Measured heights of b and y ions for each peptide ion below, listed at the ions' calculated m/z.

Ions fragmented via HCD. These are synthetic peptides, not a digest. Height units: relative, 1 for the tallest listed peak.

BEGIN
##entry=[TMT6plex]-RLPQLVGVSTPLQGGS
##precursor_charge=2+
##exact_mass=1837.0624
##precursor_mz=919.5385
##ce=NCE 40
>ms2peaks
106.050 : 0.21 <y(1)>
163.071 : 0.30 <y(2)>
220.093 : 0.03 <y(3)>
348.151 : 0.41 <y(4)>
386.271 : 0.92 <b(1)>
461.235 : 0.06 <y(5)>
499.355 : 0.30 <b(2)>
546.858 : 0.95 <b(8)++>
558.288 : 0.50 <y(6)>
590.374 : 1.00 <b(9)++>
596.408 : 0.08 <b(3)>
640.898 : 0.47 <b(10)++>
659.336 : 0.05 <y(7)>
689.424 : 0.08 <b(11)++>
724.467 : 0.29 <b(4)>
745.966 : 0.09 <b(12)++>
809.996 : 0.05 <b(13)++>
837.551 : 0.32 <b(5)>
936.619 : 0.24 <b(6)>
993.641 : 0.45 <b(7)>
1092.709 : 0.15 <b(8)>
1179.741 : 0.18 <b(9)>
1280.789 : 0.21 <b(10)>
1490.926 : 0.05 <b(12)>
END

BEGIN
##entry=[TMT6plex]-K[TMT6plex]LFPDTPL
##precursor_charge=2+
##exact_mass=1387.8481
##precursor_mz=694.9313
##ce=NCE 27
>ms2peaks
229.155 : 0.41 <y(2)>
330.202 : 0.06 <y(3)>
472.820 : 0.01 <b(4)++>
530.334 : 1.00 <b(5)++>
542.282 : 0.10 <y(5)>
580.858 : 0.58 <b(6)++>
587.428 : 0.04 <b(1)>
629.384 : 0.05 <b(7)++>
689.350 : 0.02 <y(6)>
700.512 : 0.04 <b(2)>
847.581 : 0.14 <b(3)>
1059.660 : 0.05 <b(5)>
1160.708 : 0.11 <b(6)>
END

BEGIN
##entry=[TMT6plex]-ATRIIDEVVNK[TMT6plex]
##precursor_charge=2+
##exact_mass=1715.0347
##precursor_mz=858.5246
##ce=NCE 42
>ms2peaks
301.207 : 0.47 <b(1)>
376.276 : 0.81 <y(1)>
402.255 : 0.17 <b(2)>
450.279 : 0.17 <b(6)++>
490.319 : 0.42 <y(2)>
558.356 : 0.22 <b(3)>
589.387 : 0.15 <y(3)>
688.456 : 0.10 <y(4)>
784.524 : 0.10 <b(5)>
817.498 : 0.21 <y(5)>
899.551 : 1.00 <b(6)>
932.525 : 0.11 <y(6)>
1028.594 : 0.20 <b(7)>
END

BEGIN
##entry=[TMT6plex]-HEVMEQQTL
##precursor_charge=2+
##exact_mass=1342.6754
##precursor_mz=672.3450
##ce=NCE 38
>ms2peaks
132.102 : 0.14 <y(1)>
233.150 : 0.26 <y(2)>
361.208 : 0.02 <y(3)>
363.694 : 0.17 <b(4)++>
367.229 : 0.28 <b(1)>
428.215 : 0.30 <b(5)++>
492.245 : 0.21 <b(6)++>
496.272 : 0.76 <b(2)>
556.274 : 0.05 <b(7)++>
595.340 : 1.00 <b(3)>
726.381 : 0.56 <b(4)>
855.423 : 0.50 <b(5)>
983.482 : 0.22 <b(6)>
1111.540 : 0.04 <b(7)>
END

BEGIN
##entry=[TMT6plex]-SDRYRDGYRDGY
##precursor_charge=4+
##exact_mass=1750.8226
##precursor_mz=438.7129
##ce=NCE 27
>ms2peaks
182.081 : 0.10 <y(1)>
294.669 : 0.09 <b(3)++>
303.170 : 0.03 <b(5)+++>
341.512 : 1.00 <b(6)+++>
432.229 : 0.34 <b(2)>
440.874 : 0.58 <y(10)+++>
501.225 : 0.06 <y(8)++>
524.257 : 0.11 <b(11)+++>
582.757 : 0.15 <y(9)++>
673.294 : 0.04 <y(5)>
730.315 : 0.64 <y(6)>
845.342 : 0.06 <y(7)>
END

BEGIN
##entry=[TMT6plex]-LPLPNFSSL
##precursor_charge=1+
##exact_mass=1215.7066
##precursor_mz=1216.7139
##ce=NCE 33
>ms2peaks
219.134 : 0.02 <y(2)>
306.166 : 0.01 <y(3)>
343.254 : 1.00 <b(1)>
440.307 : 0.33 <b(2)>
453.234 : 0.04 <y(4)>
553.391 : 1.00 <b(3)>
567.277 : 0.02 <y(5)>
650.444 : 0.01 <b(4)>
664.330 : 0.70 <y(6)>
764.487 : 0.11 <b(5)>
777.414 : 0.05 <y(7)>
874.467 : 0.26 <y(8)>
911.555 : 0.08 <b(6)>
998.587 : 0.06 <b(7)>
1085.619 : 0.04 <b(8)>
END

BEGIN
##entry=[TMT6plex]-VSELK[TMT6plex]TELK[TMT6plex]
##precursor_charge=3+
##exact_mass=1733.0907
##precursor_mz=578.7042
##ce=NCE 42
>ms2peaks
329.239 : 0.74 <b(1)>
376.276 : 1.00 <y(1)>
416.271 : 0.32 <b(2)>
489.360 : 0.71 <y(2)>
508.331 : 0.30 <b(5)++>
538.858 : 0.25 <y(5)++>
545.313 : 0.64 <b(3)>
558.855 : 0.13 <b(6)++>
595.400 : 0.38 <y(6)++>
618.402 : 0.34 <y(3)>
623.376 : 0.61 <b(7)++>
658.397 : 0.35 <b(4)>
659.921 : 0.12 <y(7)++>
679.918 : 0.19 <b(8)++>
703.437 : 0.88 <y(8)++>
719.450 : 0.60 <y(4)>
1405.867 : 0.07 <y(8)>
END

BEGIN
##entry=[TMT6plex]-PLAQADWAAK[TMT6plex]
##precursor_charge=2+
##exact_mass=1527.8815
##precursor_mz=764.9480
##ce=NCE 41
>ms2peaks
327.223 : 0.11 <b(1)>
376.276 : 1.00 <y(1)>
410.232 : 0.05 <y(5)++>
440.307 : 0.99 <b(2)>
447.313 : 0.70 <y(2)>
511.344 : 0.75 <b(3)>
518.350 : 0.46 <y(3)>
639.403 : 0.61 <b(4)>
704.429 : 0.77 <y(4)>
710.440 : 0.20 <b(5)>
819.456 : 0.20 <y(5)>
825.467 : 0.94 <b(6)>
890.493 : 0.19 <y(6)>
1011.546 : 0.17 <b(7)>
1018.552 : 0.10 <y(7)>
1082.583 : 0.17 <b(8)>
1089.589 : 0.13 <y(8)>
1153.620 : 0.06 <b(9)>
1202.673 : 0.03 <y(9)>
END

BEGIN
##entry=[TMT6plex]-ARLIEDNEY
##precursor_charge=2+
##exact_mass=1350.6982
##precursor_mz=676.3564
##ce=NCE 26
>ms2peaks
182.081 : 0.05 <y(1)>
342.242 : 0.02 <b(4)++>
406.763 : 0.09 <b(5)++>
457.308 : 0.02 <b(2)>
464.277 : 1.00 <b(6)++>
521.298 : 0.15 <b(7)++>
585.819 : 0.71 <b(8)++>
683.477 : 0.03 <b(4)>
812.519 : 0.02 <b(5)>
927.546 : 0.06 <b(6)>
1041.589 : 0.06 <b(7)>
1170.632 : 0.05 <b(8)>
END

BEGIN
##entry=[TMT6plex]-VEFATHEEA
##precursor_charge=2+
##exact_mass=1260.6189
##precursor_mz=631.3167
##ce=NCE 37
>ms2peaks
329.239 : 0.09 <b(1)>
348.140 : 0.01 <y(3)>
457.750 : 0.36 <b(6)++>
467.201 : 0.01 <y(8)++>
485.199 : 0.10 <y(4)>
522.272 : 0.40 <b(7)++>
586.247 : 0.03 <y(5)>
586.793 : 0.14 <b(8)++>
605.350 : 0.25 <b(3)>
676.387 : 0.49 <b(4)>
777.434 : 1.00 <b(5)>
914.493 : 0.04 <b(6)>
END

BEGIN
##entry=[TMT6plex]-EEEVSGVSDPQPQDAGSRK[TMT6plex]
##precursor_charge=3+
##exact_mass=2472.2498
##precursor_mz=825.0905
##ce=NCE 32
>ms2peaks
359.213 : 0.02 <b(1)>
374.237 : 0.15 <y(5)++>
488.255 : 0.02 <b(2)>
544.307 : 0.11 <y(8)++>
617.298 : 0.04 <b(3)>
656.862 : 1.00 <y(10)++>
714.376 : 0.01 <y(11)++>
716.366 : 0.04 <b(4)>
747.467 : 0.02 <y(5)>
757.892 : 0.01 <y(12)++>
803.398 : 0.03 <b(5)>
835.937 : 0.01 <y(14)++>
860.420 : 0.02 <b(6)>
879.453 : 0.03 <y(15)++>
928.987 : 0.02 <y(16)++>
959.488 : 0.03 <b(7)>
993.508 : 0.01 <y(17)++>
1046.520 : 0.01 <b(8)>
1087.606 : 0.04 <y(8)>
1161.547 : 0.26 <b(9)>
END

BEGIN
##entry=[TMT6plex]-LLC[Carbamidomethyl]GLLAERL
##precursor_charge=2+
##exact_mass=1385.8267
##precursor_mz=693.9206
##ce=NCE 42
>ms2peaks
132.102 : 0.10 <y(1)>
288.203 : 0.41 <y(2)>
343.254 : 0.77 <b(1)>
456.338 : 0.33 <b(2)>
488.283 : 0.11 <y(4)>
601.367 : 0.14 <y(5)>
616.369 : 0.21 <b(3)>
628.373 : 0.11 <b(9)++>
673.390 : 0.76 <b(4)>
714.451 : 0.06 <y(6)>
771.472 : 0.16 <y(7)>
786.474 : 1.00 <b(5)>
899.559 : 0.37 <b(6)>
931.503 : 0.54 <y(8)>
970.596 : 0.14 <b(7)>
1044.587 : 0.40 <y(9)>
1099.638 : 0.13 <b(8)>
END

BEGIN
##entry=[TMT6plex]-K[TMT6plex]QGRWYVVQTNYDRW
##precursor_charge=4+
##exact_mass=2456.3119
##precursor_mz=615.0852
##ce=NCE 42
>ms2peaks
205.097 : 0.27 <y(1)>
294.218 : 0.18 <b(1)++>
310.208 : 0.41 <b(4)+++>
358.247 : 0.10 <b(2)++>
361.198 : 1.00 <y(2)>
372.234 : 0.23 <b(5)+++>
386.758 : 0.09 <b(3)++>
426.589 : 0.57 <b(6)+++>
459.612 : 0.54 <b(7)+++>
464.808 : 0.41 <b(4)++>
476.225 : 0.17 <y(3)>
492.634 : 0.23 <b(8)+++>
557.848 : 0.19 <b(5)++>
587.428 : 0.10 <b(1)>
607.018 : 0.04 <b(11)+++>
639.289 : 0.16 <y(4)>
639.380 : 0.78 <b(6)++>
688.914 : 0.75 <b(7)++>
699.714 : 0.04 <b(13)+++>
738.448 : 0.25 <b(8)++>
753.331 : 0.24 <y(5)>
802.477 : 0.12 <b(9)++>
853.001 : 0.04 <b(10)++>
854.379 : 0.34 <y(6)>
910.023 : 0.05 <b(11)++>
982.438 : 0.17 <y(7)>
1081.506 : 0.11 <y(8)>
1277.752 : 0.03 <b(6)>
END